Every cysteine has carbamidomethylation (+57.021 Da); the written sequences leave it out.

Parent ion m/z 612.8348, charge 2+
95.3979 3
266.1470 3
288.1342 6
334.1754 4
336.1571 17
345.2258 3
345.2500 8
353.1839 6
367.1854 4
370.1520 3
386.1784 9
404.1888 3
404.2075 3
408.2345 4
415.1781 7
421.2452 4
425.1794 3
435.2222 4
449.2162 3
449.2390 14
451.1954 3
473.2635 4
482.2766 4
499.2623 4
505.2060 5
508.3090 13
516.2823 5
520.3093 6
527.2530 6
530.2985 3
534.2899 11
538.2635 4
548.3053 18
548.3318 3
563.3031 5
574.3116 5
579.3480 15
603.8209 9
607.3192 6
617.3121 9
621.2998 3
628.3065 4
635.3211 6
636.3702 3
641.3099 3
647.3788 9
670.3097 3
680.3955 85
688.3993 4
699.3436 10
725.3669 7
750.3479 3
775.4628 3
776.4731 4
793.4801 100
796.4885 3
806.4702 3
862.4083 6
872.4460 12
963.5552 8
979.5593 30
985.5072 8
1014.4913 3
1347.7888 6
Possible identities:
1. SGTWLTAYVVK (0.99)
Mods: none
Calculated monoisotopic mass: 1223.6550 Da
Mass error: +0.0 ppm
Share of listed intensity explained: 56%
Neutral mass: 1223.655 Da
Stretches of unproven order: S1-T3, V9-K11
Peak assignments: 288.1342 [internal TW]; 334.1754 [internal AYV]; 336.1571 [internal TAY]; 345.2500 [y3]; 435.2222 [internal TAYV]; 449.2390 [internal LTAY]; 508.3090 [y4]; 579.3480 [y5]; 628.3065 [b6-H2O]; 680.3955 [y6]; 699.3436 [b7-H2O]; 775.4628 [y7-H2O]; 793.4801 [y7]; 862.4083 [b8-H2O]; 979.5593 [y8]

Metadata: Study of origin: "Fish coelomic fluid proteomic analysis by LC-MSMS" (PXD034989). The digesting enzyme was trypsin. MS used: timsTOF Pro.